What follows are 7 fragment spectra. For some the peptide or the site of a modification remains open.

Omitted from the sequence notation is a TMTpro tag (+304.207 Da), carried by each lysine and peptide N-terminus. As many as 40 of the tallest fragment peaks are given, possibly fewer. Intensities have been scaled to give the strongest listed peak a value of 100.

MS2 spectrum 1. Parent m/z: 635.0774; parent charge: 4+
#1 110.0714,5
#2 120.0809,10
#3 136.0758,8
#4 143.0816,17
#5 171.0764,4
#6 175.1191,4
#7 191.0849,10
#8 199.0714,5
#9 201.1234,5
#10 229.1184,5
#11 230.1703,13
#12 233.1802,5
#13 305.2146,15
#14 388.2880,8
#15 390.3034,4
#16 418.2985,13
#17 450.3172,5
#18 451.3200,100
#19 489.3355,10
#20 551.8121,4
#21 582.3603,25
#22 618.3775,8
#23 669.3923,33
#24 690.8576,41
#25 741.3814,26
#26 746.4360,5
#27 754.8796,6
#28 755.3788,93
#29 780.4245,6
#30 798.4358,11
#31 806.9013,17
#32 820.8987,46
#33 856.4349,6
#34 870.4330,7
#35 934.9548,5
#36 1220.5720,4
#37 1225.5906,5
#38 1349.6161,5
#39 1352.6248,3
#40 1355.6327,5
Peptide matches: {"LAEQAERYDEMVESMK": "confident"}
Modifications: only the fixed ones
Protein match: 14-3-3 protein epsilon (YWHAE, P62258)
Precursor neutral mass: 2536.280 Da
Order not shown by the fragments: A5-R7, Y8-D9
Peak identities: 451.3200 (y1); 582.3603 (y2); 669.3923 (y3); 798.4358 (y4); 418.2985 (b1); 489.3355 (b2); 618.3775 (b3); 746.4360 (b4); 551.8121 (b7++); 690.8576 (b9++); 755.3788 (b10++); 820.8987 (b11++); 870.4330 (b12++); 934.9548 (b13++); 780.4245 (y4-H2O); 390.3034 (a1); 201.1234 (int. VE-CO); 229.1184 (int. VE); 136.0758 (imm. Y); 305.2146 (whole tag)

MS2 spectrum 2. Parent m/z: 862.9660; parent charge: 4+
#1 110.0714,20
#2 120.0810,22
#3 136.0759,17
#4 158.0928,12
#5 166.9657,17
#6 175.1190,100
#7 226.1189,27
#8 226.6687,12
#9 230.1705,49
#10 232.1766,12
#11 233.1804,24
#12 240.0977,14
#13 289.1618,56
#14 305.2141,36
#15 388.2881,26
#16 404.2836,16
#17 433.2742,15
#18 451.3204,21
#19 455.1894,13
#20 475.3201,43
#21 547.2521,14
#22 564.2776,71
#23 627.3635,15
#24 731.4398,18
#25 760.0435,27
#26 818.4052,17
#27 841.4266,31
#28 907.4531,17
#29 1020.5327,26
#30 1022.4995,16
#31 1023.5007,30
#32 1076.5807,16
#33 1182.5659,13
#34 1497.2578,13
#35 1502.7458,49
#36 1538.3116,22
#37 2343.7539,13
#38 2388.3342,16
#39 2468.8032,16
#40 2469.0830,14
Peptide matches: {"KMQQENM(ox)KPQEQLTLEPYER": "fairly confident"}
Modifications: oxidation on M7
Protein match: rRNA 2'-O-methyltransferase fibrillarin (FBL, P22087)
Precursor neutral mass: 3447.835 Da
Order not shown by the fragments: K1-Q3, Q4-E5, N6-K8, P9-Q12, T14-E16, P17-E19
Peak identities: 175.1190 (y1); 564.2776 (y4); 907.4531 (y7); 1020.5327 (y8); 1502.7458 (y12); 818.4052 (y17+++); 627.3635 (b5++); 158.0928 (y1-NH3); 547.2521 (y4-NH3); 136.0759 (imm. Y); 305.2141 (whole tag)

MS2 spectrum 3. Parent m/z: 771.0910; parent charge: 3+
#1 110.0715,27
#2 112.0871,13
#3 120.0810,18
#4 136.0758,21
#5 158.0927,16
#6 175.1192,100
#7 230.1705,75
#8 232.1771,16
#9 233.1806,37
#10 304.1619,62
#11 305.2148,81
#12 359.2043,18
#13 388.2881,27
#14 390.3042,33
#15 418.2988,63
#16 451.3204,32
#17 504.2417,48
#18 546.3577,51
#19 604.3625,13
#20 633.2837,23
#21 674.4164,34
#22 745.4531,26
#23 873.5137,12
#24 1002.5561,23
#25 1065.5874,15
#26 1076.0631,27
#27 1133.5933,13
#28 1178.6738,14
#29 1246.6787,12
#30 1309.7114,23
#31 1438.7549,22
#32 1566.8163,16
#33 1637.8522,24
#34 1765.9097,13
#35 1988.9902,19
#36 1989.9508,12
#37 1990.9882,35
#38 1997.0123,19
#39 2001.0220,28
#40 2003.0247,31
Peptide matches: {"LQQAQEMLKEAEER": "confident"}
Modifications: only the fixed ones
Protein match: Alpha-taxilin (TXLNA, P40222)
Precursor neutral mass: 2310.251 Da
Order not shown by the fragments: A11-E12
Peak identities: 175.1192 (y1); 304.1619 (y2); 504.2417 (y4); 633.2837 (y5); 1065.5874 (y6); 1178.6738 (y7); 1309.7114 (y8); 1438.7549 (y9); 1566.8163 (y10); 1637.8522 (y11); 1765.9097 (y12); 418.2988 (b1); 546.3577 (b2); 674.4164 (b3); 745.4531 (b4); 873.5137 (b5); 1002.5561 (b6); 1133.5933 (b7); 1246.6787 (b8); 158.0927 (y1-NH3); 390.3042 (a1); 112.0871 (imm. R-NH3); 305.2148 (whole tag)

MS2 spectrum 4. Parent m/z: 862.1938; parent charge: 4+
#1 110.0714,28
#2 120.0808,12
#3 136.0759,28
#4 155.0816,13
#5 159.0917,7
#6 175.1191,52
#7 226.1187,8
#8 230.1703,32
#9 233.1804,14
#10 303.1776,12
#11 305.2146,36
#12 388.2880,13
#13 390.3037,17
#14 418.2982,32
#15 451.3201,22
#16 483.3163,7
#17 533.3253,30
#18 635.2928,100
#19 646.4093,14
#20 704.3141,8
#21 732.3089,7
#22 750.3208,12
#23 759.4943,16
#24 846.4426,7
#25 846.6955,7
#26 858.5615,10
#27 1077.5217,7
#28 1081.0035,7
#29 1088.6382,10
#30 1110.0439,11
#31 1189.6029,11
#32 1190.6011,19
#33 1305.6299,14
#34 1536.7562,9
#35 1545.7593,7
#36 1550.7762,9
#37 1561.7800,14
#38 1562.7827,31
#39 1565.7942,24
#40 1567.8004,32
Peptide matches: {"IKDM(ox)DLWEQQEEERITTMQLER": "tentative", "IKDMDLWEQQEEERITTM(ox)QLER": "doubtful"}
The doubt is over which residue is modified.
Precursor neutral mass: 3444.746 Da
Peak identities for the first candidate: 175.1191 (y1); 1110.0439 (y17++); 418.2982 (b1); 483.3163 (b3++); 1562.7827 (b20-H2O++); 390.3037 (a1); 159.0917 (imm. W); 305.2146 (whole tag)

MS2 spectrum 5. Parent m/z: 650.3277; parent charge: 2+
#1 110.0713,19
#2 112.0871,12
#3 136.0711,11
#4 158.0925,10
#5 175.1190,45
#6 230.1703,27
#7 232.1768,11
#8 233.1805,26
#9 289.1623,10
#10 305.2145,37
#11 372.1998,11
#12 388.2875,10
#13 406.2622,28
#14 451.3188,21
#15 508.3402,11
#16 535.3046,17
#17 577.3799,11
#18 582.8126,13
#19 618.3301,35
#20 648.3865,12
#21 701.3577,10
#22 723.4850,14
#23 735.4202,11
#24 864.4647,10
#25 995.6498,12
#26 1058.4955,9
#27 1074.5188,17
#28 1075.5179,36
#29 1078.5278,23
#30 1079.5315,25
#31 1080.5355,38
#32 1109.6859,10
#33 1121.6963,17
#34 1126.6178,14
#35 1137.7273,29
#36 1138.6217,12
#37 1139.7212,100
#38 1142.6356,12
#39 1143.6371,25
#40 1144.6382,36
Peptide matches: {"TEISEM(ox)NR": "confident"}
Modifications: oxidation on M6
Protein match: Keratin, type II cytoskeletal 8 (KRT8, P05787)
Precursor neutral mass: 1298.641 Da
Order not shown by the fragments: none
Peak identities: 175.1190 (y1); 289.1623 (y2); 406.2622 (b1); 535.3046 (b2); 648.3865 (b3); 735.4202 (b4); 864.4647 (b5); 158.0925 (y1-NH3); 372.1998 (y3-CH4SO); 701.3577 (y6-CH4SO); 618.3301 (precursor-CH4SO++); 112.0871 (imm. R-NH3); 305.2145 (whole tag)

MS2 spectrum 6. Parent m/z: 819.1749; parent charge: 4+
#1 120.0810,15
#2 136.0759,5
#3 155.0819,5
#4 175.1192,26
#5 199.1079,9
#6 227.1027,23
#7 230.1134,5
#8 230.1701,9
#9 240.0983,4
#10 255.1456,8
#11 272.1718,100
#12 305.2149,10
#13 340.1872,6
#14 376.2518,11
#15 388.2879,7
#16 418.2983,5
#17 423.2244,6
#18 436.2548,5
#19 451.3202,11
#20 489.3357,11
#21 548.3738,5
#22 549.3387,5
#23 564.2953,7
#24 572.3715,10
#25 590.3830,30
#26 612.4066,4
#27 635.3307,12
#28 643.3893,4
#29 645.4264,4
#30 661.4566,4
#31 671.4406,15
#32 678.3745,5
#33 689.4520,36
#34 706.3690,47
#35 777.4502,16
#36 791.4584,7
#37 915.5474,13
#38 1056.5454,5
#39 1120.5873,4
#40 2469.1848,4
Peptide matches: {"ALTVPELTQQVFDAKNMM(ox)AACDPR": "tentative", "ALTVPELTQQVFDAKNM(ox)MAACDPR": "tentative"}
The doubt is over which residue is modified.
Protein match: Tubulin beta chain (TUBB, P07437)
Precursor neutral mass: 3272.670 Da
Peak identities for the first candidate: 175.1192 (y1); 272.1718 (y2); 376.2518 (b1); 489.3357 (b2); 590.3830 (b3); 689.4520 (b4); 915.5474 (b6); 255.1456 (y2-NH3); 572.3715 (b3-H2O); 671.4406 (b4-H2O); 661.4566 (a4); 199.1079 (int. PE-CO); 227.1027 (int. PE); 230.1134 (int. TQ); 340.1872 (int. PEL); 120.0810 (imm. F); 305.2149 (whole tag)

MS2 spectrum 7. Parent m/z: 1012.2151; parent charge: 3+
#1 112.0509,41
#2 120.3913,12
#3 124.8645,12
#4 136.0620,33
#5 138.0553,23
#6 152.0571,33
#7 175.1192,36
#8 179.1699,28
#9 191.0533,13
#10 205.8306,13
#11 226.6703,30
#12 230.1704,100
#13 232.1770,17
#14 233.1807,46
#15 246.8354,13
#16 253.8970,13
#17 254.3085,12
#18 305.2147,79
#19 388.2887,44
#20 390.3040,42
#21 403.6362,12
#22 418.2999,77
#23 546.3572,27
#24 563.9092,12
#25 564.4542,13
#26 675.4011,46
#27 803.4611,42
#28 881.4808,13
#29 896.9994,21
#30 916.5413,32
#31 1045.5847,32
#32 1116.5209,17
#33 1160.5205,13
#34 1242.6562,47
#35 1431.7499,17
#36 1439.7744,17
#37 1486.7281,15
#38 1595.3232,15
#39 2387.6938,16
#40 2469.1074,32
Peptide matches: {"LQEQLEKAEDGSSSKEGTSV": "fairly confident"}
Modifications: only the fixed ones
Protein match: Ribosome-binding protein 1 (RRBP1, Q9P2E9)
Precursor neutral mass: 3033.623 Da
Order not shown by the fragments: K7-A8, E9-D10, G11-V20
Peak identities: 1242.6562 (y10); 1486.7281 (y12); 418.2999 (b1); 546.3572 (b2); 675.4011 (b3); 803.4611 (b4); 916.5413 (b5); 1045.5847 (b6); 896.9994 (b10++); 390.3040 (a1); 305.2147 (whole tag)

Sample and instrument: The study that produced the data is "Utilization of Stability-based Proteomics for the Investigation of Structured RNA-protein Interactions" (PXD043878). The specimen is from Homo sapiens. Sample conditions: strain: LNCaP; material: nuclear lysate. For digestion, trypsin was used. Instrument: Orbitrap Exploris 480, HCD.